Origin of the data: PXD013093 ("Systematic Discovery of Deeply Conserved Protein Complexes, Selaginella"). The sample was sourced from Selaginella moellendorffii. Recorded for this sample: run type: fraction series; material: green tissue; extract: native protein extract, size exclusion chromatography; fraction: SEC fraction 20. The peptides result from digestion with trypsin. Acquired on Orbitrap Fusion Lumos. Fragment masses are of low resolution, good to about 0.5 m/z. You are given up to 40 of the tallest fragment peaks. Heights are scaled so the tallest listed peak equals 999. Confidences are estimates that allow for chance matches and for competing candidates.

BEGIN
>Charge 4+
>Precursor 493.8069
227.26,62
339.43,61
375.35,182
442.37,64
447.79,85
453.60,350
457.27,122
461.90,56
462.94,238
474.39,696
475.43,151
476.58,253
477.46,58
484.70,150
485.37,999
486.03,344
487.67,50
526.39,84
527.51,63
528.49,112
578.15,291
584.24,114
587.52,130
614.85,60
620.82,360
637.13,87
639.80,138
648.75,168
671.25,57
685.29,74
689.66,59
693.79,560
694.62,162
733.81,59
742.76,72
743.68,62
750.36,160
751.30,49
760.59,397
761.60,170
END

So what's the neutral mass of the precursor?
A neutral mass of 1971.198 Da follows from (m/z − 1.00728) × 4.

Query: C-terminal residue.
R, that is, arginine.

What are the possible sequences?
- IKHQGLEIKPQIIVVTR: 0.99

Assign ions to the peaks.
375.35: y3 +VTR | 474.39: y4 +V | 587.52: y5 +I | 584.24: y10(2+) | 648.75: y11(2+) +E | 733.81: y13(2+) +GL | 578.15: y15(3+) +HQ | 620.82: y16(3+) +K | 339.43: b6(2+) | 637.13: b11(2+) | 693.79: b12(2+) +I | 750.36: b13(2+) +I | 475.43: y4 M+1